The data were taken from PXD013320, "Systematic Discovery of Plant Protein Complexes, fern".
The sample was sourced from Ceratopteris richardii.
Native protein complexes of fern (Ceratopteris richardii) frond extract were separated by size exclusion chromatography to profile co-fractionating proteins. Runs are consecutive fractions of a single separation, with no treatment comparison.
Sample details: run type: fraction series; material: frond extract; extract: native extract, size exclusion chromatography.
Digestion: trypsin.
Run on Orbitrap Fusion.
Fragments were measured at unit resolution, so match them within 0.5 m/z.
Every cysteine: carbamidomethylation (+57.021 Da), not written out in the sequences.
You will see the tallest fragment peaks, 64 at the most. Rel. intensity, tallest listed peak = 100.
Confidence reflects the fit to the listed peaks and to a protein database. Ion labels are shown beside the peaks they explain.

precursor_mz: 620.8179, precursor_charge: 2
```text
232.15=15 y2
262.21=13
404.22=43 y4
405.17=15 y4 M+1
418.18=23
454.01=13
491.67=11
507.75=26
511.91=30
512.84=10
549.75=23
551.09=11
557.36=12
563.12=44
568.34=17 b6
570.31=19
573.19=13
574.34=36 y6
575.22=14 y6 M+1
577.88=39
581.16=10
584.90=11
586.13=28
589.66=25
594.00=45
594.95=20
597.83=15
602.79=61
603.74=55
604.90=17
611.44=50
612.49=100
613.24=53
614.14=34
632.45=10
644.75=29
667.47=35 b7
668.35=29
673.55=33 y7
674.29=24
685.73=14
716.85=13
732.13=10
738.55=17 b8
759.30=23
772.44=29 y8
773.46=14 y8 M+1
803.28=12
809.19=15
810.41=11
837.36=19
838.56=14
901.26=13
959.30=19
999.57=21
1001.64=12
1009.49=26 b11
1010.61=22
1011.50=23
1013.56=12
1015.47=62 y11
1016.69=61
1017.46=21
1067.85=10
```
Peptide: PQGGEVVAVGDGR
Estimated confidence: high, 99%
Molecular formula: C51H85N17O19
Theoretical neutral mass: 1239.6208 Da
Precursor mass error: +0.4 ppm
Bond coverage: 7 of 12